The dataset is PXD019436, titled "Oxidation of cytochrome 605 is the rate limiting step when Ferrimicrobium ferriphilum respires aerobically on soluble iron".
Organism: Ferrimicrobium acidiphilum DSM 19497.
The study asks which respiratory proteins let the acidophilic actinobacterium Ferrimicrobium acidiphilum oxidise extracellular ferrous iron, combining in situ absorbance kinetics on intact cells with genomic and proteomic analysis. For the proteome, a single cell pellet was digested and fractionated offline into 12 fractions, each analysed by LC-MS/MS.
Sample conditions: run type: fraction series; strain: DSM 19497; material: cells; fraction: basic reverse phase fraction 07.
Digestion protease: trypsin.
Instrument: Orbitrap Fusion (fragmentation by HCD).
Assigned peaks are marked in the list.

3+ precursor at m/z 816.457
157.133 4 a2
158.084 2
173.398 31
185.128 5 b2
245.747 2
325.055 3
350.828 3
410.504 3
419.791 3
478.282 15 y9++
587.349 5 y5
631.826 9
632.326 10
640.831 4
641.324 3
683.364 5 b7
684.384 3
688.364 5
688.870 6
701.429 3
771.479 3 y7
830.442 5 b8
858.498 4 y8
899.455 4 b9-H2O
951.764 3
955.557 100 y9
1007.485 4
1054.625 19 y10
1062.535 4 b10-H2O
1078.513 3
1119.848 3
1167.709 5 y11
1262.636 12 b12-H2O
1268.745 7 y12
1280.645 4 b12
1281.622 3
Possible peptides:
#1 AIAQDALFSYVTIVPSAIGELIR, strong
Modified residues: none; Calculated monoisotopic mass: 2446.3472 Da; Explained intensity: 65%; Bond coverage: 10 of 22; Source protein: DsrE/DsrF-like family protein (FEAC_02130, A0A0D8FXH7); Protein's organism: Ferrimicrobium acidiphilum; Residues the ladder does not order: A1-I2, A3-L7, S9-V11, A17-I18, G19-R23